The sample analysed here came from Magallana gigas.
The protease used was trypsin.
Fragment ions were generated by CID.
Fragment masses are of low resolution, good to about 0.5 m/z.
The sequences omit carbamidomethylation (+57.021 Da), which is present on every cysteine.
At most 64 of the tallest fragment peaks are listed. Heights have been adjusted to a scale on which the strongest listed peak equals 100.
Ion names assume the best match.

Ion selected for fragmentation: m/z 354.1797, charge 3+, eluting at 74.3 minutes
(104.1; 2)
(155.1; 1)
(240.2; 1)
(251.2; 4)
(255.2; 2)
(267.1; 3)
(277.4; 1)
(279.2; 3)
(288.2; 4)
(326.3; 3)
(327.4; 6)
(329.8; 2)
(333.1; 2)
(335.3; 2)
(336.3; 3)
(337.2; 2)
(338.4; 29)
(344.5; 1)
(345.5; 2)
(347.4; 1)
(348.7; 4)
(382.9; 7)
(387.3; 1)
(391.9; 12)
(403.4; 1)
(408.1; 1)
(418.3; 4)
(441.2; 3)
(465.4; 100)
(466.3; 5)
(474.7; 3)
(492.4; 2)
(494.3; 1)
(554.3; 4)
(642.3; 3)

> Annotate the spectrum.
y2 288.2; y5 2+ 327.4; y6 2+ 391.9; y7 2+ 465.4; b2 279.2; a2 251.2

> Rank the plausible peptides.
MFEIHDLR
P(correct): 99%
Other candidates: none in contention